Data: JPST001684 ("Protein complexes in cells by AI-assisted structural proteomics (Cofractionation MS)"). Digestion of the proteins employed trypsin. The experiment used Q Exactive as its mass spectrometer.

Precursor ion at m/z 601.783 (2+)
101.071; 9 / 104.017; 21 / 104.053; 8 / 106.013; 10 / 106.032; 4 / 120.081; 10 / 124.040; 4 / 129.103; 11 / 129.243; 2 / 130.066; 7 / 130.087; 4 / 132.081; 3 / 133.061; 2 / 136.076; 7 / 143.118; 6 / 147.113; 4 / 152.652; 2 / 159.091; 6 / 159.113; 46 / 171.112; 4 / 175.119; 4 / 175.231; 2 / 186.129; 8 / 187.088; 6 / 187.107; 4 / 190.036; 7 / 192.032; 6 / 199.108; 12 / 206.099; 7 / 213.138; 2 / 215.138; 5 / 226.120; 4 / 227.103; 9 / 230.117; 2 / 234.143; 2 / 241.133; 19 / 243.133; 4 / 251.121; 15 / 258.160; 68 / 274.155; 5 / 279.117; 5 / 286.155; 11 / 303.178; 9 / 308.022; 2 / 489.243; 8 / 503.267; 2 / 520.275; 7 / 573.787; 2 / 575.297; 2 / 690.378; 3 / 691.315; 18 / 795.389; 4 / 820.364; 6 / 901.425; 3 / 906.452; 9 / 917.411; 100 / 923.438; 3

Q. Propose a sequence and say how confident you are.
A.
1) WVPEW[+15.9949]GEQR [probable, 90%]

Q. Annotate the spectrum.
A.
- y1, 175.119
- y2, 303.178
- y4, 489.243
- y5, 691.315
- y6, 820.364
- y7, 917.411
- b2, 286.155
- a2, 258.160
- int(PE-CO), 199.108
- int(PE), 227.103
- Q immonium, 101.071
- W immonium, 159.091

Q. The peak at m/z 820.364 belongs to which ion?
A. The m/z 820.364 peak is y6, meaning the last 6 residues (EWGEQR), charge 1+.

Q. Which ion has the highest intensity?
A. The annotation at m/z 917.411 is y7, which stands for the last 7 residues (PEWGEQR), charge 1+.

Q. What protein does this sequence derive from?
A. Isoleucine--tRNA ligase (ileS, Q45477), residues 431 to 439.

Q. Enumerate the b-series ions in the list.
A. b2.